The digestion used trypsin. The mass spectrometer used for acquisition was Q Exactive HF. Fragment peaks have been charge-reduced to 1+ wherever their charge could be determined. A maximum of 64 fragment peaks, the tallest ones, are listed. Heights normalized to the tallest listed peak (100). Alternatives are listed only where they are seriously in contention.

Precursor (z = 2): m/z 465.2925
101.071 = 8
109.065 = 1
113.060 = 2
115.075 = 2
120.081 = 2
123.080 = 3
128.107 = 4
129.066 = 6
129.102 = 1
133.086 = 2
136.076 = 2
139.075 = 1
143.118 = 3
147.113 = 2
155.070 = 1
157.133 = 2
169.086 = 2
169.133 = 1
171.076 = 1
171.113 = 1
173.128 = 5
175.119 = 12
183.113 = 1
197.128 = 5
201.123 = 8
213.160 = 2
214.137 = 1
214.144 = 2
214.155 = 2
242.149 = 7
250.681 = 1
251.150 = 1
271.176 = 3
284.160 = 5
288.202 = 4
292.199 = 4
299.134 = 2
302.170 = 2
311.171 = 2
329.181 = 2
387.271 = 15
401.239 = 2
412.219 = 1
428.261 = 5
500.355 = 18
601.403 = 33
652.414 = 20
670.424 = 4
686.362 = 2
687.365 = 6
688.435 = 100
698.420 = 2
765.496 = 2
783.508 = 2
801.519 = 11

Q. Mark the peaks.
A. y1 at 175.119 | y2 at 288.202 | y3 at 387.271 | y4 at 500.355 | y4²⁺ at 250.681 | y5 at 601.403 | y6 at 688.435 | y7 at 801.519 | b2 at 129.066 | b3 at 242.149 | b4 at 329.181 | y2-NH3 at 271.176 | y5-H2O²⁺ at 292.199 | y6-H2O at 670.424 | y7-H2O at 783.508 | b4-H2O at 311.171 | b5-H2O at 412.219 | a2 at 101.071 | a3 at 214.155 | internal IS-CO at 173.128 | internal IS-H2O at 183.113 | internal IS at 201.123 | internal IV at 213.160 | internal IST-H2O at 284.160 | internal IST at 302.170 | internal STIV at 401.239

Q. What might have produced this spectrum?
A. GAISTIVLR
Chance of being right: 99%